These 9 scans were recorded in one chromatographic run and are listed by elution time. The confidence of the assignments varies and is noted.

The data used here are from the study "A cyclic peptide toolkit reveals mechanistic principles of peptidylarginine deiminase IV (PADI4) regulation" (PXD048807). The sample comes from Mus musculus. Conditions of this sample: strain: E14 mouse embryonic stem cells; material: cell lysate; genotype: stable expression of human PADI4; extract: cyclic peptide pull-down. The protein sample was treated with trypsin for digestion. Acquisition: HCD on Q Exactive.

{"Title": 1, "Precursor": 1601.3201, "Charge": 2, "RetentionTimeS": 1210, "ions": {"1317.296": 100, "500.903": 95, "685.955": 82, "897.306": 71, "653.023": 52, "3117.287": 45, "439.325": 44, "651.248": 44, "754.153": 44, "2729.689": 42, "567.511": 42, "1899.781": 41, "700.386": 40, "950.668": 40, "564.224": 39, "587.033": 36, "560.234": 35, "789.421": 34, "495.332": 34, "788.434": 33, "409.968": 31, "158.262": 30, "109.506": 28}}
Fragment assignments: none
Interpretation: unassigned
Observed mass: 3200.626 Da

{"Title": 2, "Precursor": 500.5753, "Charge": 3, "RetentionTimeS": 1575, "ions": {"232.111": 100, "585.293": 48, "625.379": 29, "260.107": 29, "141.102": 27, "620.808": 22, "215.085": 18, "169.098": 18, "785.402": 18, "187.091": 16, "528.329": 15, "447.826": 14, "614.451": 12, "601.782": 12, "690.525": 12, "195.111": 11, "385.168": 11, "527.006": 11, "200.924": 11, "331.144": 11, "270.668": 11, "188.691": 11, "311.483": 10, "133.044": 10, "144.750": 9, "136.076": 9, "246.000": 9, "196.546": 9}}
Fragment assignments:
133.04	a1
141.10	AP-CO internal
169.10	AP internal
195.11	PP internal
232.11	a2
260.11	b2
331.14	b3
528.33	y4
585.29	y10++
620.81	y11++
625.38	y5
785.40	y6
Interpretation: C[Carbamidomethyl]VAPATDC[Carbamidomethyl]PPQKR
Confidence: very likely
Next best: none found
Chemical formula: C61H102N20O20S2
Source protein: Targeting protein for Xklp2 (Tpx2, A2APB8)
Observed mass: 1498.704 Da

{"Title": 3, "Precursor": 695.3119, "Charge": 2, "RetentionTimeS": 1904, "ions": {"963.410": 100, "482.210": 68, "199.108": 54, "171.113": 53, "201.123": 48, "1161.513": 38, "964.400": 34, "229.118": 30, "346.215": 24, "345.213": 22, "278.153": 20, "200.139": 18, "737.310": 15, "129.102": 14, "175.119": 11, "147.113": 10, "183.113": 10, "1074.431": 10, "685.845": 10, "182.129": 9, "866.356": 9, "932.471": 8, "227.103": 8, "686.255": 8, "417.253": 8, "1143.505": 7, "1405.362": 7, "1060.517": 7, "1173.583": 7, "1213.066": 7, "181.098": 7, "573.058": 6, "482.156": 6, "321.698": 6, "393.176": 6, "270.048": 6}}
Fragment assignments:
129.10	y1-H2O
147.11	y1
171.11	PT-CO internal
181.10	PT-H2O internal
199.11	PT internal
201.12	a2
227.10	EP internal
229.12	b2
278.15	y2
393.18	y3
482.21	y8++
737.31	y6
866.36	y7
963.41	y8
1143.51	y10-H2O
1161.51	y10
Interpretation: VEPTPEESQDMK
Confidence: near certain
Next best: none found
Chemical formula: C57H92N14O24S
Source protein: POU domain, class 5, transcription factor 1 (Pou5f1, P20263)
Observed mass: 1388.609 Da

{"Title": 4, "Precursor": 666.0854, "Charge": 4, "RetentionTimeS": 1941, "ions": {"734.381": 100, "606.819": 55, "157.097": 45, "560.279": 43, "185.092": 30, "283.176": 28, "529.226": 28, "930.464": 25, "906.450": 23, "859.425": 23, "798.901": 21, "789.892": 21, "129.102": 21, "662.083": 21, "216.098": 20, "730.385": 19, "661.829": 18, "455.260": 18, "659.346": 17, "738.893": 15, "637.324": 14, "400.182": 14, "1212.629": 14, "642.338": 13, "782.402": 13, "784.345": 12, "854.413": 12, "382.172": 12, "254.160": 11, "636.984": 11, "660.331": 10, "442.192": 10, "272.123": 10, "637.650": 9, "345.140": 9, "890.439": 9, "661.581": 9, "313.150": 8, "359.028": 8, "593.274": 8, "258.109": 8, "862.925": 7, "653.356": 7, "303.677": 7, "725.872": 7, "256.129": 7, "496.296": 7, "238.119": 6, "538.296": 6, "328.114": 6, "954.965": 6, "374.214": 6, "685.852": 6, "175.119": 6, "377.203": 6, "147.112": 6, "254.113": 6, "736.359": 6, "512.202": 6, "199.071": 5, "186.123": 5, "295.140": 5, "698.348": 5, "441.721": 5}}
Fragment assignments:
129.10	y1-H2O
147.11	y1
254.16	b2
303.68	b5-H2O++
377.20	b6++
441.72	b7++
455.26	y4
496.30	b4
593.27	b10++
636.98	y17+++
661.58	precursor-H2O++++
661.83	precursor-NH3++++
662.08	precursor-NH3++++ M+1
698.35	y6
730.39	y13-NH3++
736.36	b19+++
738.89	y13++
782.40	y14++
890.44	y16++
954.97	y17++
Interpretation: RPNKQEESESPVDRPLTENPPNK
Confidence: very likely
Next best: none found
Chemical formula: C111H181N35O41
Source protein: SRSF protein kinase 1 (Srpk1, O70551)
Observed mass: 2660.312 Da

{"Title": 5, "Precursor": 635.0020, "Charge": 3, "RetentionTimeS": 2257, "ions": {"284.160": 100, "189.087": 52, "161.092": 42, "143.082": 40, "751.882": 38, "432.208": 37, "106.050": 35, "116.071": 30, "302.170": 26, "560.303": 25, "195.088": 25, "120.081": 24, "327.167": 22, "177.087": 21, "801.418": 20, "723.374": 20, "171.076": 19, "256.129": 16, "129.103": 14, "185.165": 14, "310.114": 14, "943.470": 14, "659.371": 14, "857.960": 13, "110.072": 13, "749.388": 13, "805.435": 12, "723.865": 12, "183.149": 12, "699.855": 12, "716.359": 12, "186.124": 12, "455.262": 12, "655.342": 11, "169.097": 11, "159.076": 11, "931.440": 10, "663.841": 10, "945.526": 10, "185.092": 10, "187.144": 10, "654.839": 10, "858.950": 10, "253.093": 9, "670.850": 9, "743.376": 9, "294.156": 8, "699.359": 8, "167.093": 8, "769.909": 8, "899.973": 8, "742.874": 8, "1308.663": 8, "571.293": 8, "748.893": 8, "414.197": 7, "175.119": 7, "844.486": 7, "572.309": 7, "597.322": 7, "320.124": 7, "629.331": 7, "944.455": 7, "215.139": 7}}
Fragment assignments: none
Interpretation: no peptide assigned
Observed mass: 1901.984 Da

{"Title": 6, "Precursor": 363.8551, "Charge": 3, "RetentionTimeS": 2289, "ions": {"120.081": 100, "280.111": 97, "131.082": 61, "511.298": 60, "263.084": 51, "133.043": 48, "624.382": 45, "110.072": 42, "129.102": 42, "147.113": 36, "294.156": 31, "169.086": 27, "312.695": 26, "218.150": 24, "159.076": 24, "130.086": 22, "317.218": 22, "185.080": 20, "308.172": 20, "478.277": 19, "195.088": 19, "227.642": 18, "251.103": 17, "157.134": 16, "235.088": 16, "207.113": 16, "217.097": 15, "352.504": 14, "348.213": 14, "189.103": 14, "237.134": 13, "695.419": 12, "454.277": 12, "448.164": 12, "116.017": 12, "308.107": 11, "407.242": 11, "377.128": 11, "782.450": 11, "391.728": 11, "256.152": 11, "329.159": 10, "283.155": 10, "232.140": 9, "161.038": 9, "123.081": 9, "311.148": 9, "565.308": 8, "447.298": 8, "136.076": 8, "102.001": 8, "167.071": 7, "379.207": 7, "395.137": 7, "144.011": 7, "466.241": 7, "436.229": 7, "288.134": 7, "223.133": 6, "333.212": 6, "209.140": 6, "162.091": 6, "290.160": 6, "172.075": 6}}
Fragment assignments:
110.07	imm H
120.08	imm F
129.10	y1-H2O
130.09	y1-NH3
131.08	SA-CO internal
133.04	a1
147.11	y1
159.08	SA internal
195.09	GH internal
209.14	HV-CO internal
218.15	y2
227.64	y4++
237.13	HV internal
256.15	y5++
280.11	a2
294.16	GHV internal
308.11	b2
308.17	LGH internal
312.70	y6++
317.22	y3
348.21	y7++
377.13	b3-H2O
379.21	ALGH internal
391.73	y8++
395.14	b3
407.24	LGHV internal
448.16	b4-H2O
454.28	y4
511.30	y5
624.38	y6
695.42	y7
782.45	y8
Interpretation: C[Carbamidomethyl]FSALGHVAK
Confidence: near certain
Next best: none found
Chemical formula: C48H76N14O13S
Source protein: Intraflagellar transport protein 172 homolog (Ift172, Q6VH22)
Observed mass: 1088.543 Da

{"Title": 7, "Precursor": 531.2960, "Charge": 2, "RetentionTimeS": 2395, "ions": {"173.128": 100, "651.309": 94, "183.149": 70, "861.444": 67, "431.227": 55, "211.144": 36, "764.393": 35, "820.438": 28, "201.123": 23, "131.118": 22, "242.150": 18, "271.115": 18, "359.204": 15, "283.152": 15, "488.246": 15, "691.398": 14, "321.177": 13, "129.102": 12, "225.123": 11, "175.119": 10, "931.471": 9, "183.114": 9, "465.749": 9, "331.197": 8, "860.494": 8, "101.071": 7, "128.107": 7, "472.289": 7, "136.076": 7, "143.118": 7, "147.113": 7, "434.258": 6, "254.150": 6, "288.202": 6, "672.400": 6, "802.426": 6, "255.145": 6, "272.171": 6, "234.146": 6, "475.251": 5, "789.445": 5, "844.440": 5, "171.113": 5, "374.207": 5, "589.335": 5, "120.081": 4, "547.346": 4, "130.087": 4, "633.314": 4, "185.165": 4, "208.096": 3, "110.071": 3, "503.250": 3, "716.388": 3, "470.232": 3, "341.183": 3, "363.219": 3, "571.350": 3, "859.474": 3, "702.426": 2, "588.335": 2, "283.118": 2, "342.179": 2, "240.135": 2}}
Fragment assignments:
101.07	imm Q
129.10	y1-H2O
130.09	y1-NH3
147.11	y1
225.12	b2-NH3
234.15	y2
242.15	b2
321.18	y3
434.26	y4
465.75	y9-H2O++
547.35	y5
691.40	y7
802.43	y8-H2O
820.44	y8
931.47	y9-NH3
Interpretation: LQEGSLLSSK
Confidence: very likely
Next best: none found
Chemical formula: C45H80N12O17
Source protein: Nuclear receptor corepressor 2 (Ncor2, Q9WU42)
Observed mass: 1060.577 Da

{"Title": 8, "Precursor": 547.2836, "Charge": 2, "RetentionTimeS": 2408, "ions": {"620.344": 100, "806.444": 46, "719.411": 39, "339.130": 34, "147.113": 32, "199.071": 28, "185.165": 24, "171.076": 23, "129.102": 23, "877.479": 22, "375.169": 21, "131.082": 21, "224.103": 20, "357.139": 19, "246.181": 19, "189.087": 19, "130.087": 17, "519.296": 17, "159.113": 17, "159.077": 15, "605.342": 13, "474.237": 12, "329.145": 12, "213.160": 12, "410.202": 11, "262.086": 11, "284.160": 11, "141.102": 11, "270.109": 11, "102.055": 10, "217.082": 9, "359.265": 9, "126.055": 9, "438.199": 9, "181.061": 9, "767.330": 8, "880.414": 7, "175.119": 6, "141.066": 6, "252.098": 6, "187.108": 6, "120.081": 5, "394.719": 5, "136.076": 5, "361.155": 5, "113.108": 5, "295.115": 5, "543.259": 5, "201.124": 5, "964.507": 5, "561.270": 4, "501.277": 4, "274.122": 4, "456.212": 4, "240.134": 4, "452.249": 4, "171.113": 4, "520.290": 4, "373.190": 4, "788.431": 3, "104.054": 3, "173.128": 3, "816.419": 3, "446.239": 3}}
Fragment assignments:
175.12	y1
189.09	a2
199.07	b2-H2O
217.08	b2
270.11	b3-H2O
357.14	b4-H2O
394.72	y7-H2O++
719.41	y6
788.43	y7-H2O
806.44	y7
877.48	y8
Interpretation: TDASSSTLRR
Confidence: very likely
Next best: none found
Chemical formula: C42H76N16O18
Observed mass: 1092.553 Da

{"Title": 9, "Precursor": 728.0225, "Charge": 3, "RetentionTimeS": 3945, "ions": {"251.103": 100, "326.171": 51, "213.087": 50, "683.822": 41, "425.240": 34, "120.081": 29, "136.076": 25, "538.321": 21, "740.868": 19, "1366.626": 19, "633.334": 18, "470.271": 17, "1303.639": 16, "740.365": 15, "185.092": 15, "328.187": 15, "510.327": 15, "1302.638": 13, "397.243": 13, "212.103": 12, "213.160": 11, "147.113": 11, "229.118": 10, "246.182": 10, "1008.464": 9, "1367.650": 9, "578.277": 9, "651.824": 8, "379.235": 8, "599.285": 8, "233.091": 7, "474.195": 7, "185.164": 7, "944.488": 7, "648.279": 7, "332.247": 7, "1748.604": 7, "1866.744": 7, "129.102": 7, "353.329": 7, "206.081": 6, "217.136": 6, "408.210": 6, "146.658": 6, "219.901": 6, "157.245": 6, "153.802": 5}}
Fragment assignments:
120.08	imm F
129.10	y1-H2O
136.08	imm Y
147.11	y1
185.09	PD-CO internal
185.16	LV-CO internal
212.10	PN internal
213.09	PD internal
213.16	LV internal
229.12	DL internal
246.18	y2
251.10	a2
326.17	PDL internal
328.19	DLV internal
425.24	PDLV internal
470.27	y4
474.20	PNFD internal
538.32	PDLVL internal
578.28	y9++
633.33	y5
651.82	y11-CH4SO++
683.82	y11++
740.37	y12++
740.87	y12++ M+1
1008.46	y8
1302.64	y11-CH4SO
1303.64	y11-CH4SO M+1
1366.63	y11
Interpretation: DYPDLVLPNFDM[Oxidation]LYSHVK
Confidence: very likely
Next best: none found
Chemical formula: C101H148N22O30S
Source protein: Exportin-5 (Xpo5, Q924C1)
Observed mass: 2181.046 Da